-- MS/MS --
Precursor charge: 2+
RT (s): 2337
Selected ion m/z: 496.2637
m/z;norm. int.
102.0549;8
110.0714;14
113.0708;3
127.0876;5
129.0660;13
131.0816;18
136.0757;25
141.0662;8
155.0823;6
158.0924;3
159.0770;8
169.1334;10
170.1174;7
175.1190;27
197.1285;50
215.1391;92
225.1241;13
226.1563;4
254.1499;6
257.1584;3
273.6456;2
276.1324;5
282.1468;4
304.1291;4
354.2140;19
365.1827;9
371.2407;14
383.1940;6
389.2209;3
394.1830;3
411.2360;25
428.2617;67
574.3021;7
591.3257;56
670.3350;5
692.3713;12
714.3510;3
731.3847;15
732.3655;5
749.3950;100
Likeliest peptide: EIGTYGPVR - almost certain
PTMs: none; Theoretical neutral mass: 990.5134 Da; Share of listed intensity explained: 89%; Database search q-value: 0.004; Stretches of unproven order: E1-I2, P7-V8
Interpreted peaks: a1+ at 102.05, GP-CO internal at 127.09, GT-CO internal at 131.08, immonium Y at 136.08, GT-H2O internal at 141.07, GP internal at 155.08, y1-NH3+ at 158.09, GT internal at 159.08, PV-CO internal at 169.13, y1+ at 175.12, PV internal at 197.13, a2+ at 215.14, b2-H2O+ at 225.12, GPV internal at 254.15, y2-NH3+ at 257.16, b3-H2O+ at 282.15, y3-NH3+ at 354.21, y3+ at 371.24, b4-H2O+ at 383.19, y4-NH3+ at 411.24, y4+ at 428.26, y5-NH3+ at 574.30, y5+ at 591.33, y6+ at 692.37, y7-H2O+ at 731.38, y7-NH3+ at 732.37, y7+ at 749.40

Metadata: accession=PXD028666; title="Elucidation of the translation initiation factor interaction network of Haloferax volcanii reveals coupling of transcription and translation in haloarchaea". Species of origin: Haloferax volcanii. Conditions of this sample: material: cytoplasmic extract, nickel affinity eluate; extract: His6-tag co-affinity isolation, tryptic digest. Protein cleavage by trypsin. Which instrument and fragmentation? LTQ Orbitrap Velos and HCD.